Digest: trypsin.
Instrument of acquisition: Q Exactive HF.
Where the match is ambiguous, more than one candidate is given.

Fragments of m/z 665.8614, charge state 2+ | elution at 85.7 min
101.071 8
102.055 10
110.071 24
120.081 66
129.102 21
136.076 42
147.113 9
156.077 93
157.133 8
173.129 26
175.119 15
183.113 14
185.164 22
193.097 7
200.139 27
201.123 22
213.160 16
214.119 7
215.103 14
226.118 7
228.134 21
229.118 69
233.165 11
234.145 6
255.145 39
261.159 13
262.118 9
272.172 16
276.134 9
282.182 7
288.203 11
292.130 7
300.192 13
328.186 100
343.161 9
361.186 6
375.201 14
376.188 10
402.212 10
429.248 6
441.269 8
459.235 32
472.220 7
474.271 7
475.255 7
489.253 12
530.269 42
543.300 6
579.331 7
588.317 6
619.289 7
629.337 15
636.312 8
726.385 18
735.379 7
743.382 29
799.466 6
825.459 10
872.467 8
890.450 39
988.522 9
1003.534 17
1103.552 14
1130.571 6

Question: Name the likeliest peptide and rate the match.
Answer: LDVLFNVAGFVH (confidence 0.99)

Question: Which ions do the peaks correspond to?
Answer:
* 110.071 = immonium H
* 120.081 = immonium F
* 156.077 = y1
* 185.164 = int VL-CO
* 201.123 = a2
* 213.160 = int VL
* 214.119 = int NV
* 215.103 = int DV
* 228.134 = int VAG
* 229.118 = b2
* 233.165 = int LF-CO
* 255.145 = y2
* 261.159 = int LF
* 262.118 = int FN
* 276.134 = int AGF
* 300.192 = a3
* 328.186 = b3
* 361.186 = int FNV
* 375.201 = int LFN
* 402.212 = y3
* 441.269 = b4
* 459.235 = y4
* 474.271 = int VLFN
* 475.255 = int DVLF
* 530.269 = y5
* 629.337 = y6
* 743.382 = y7
* 890.450 = y8
* 1003.534 = y9

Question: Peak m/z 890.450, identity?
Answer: The peak at m/z 890.450 is the ion y8, which here means the last 8 residues (FNVAGFVH), charge 1+.